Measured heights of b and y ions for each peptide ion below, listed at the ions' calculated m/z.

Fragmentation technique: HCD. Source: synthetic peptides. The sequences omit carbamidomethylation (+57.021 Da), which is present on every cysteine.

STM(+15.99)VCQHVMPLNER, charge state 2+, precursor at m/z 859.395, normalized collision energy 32
175.12 26 y_1
336.12 9 b_3
628.34 100 y_5
642.30 14 y_10++
759.38 87 y_6
858.45 61 y_7
860.34 9 b_7
959.41 23 b_8
995.51 61 y_8
1090.45 12 b_9
1123.57 10 y_9
1283.60 32 y_10

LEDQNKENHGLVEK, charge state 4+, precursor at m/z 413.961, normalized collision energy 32
147.11 100 y_1
243.13 29 b_2
276.16 61 y_2
341.70 35 y_6++
358.16 3 b_3
375.22 44 y_3
389.18 5 b_10+++
398.72 14 y_7++
432.56 11 y_11+++
463.24 10 y_8++
470.90 27 y_12+++
488.31 18 y_4
502.91 14 b_13+++
513.92 19 y_13+++
527.29 25 y_9++
545.33 99 y_5
583.27 28 b_10++
584.31 39 y_10++
682.39 19 y_6
705.85 13 y_12++
796.43 18 y_7
925.47 17 y_8

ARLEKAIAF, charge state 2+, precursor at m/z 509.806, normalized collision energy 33
166.09 70 y_1
228.15 6 b_2
237.12 64 y_2
299.69 2 b_5++
335.21 43 b_6++
341.23 4 b_3
350.21 2 y_3
391.75 35 b_7++
427.27 42 b_8++
470.27 24 b_4
549.34 1 y_5
598.37 47 b_5
669.40 100 b_6
678.38 1 y_6
782.49 51 b_7
853.53 13 b_8

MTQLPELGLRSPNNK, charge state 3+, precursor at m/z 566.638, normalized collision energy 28
131.08 1 y_2++
147.11 3 y_1
233.10 10 b_2
261.16 2 y_2
361.15 10 b_3
443.25 1 y_8++
472.25 1 y_4
474.24 4 b_4
499.79 4 y_9++
559.28 1 y_5
564.31 3 y_10++
571.29 1 b_5
612.84 100 y_11++
613.83 8 b_11++
669.38 37 y_12++
715.38 1 y_6
733.41 26 y_13++
776.40 1 b_14++
783.93 21 y_14++
828.47 1 y_7
885.49 3 y_8
998.57 2 y_9
1127.62 1 y_10
1224.67 5 y_11
1226.66 1 b_11

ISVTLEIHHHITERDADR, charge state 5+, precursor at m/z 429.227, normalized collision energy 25
175.12 9 y_1
201.12 14 b_2
316.66 1 y_5++
361.18 2 y_3
371.52 2 y_9+++
401.24 1 b_4
417.21 4 y_10+++
431.70 6 y_7++
462.89 8 y_11+++
488.25 4 y_8++
500.59 11 y_12+++
504.27 5 b_13+++
543.60 23 y_13+++
556.78 6 y_9++
581.30 36 y_14+++
614.98 100 y_15+++
625.31 13 y_10++
693.83 9 y_11++
750.38 5 y_12++
814.90 5 y_13++

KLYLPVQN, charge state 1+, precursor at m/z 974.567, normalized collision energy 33
133.06 1 y_1
242.19 4 b_2
261.12 47 y_2
360.19 6 y_3
405.25 9 b_3
457.24 100 y_4
518.33 48 b_4
570.32 21 y_5
615.39 4 b_5
714.45 11 b_6
842.51 10 b_7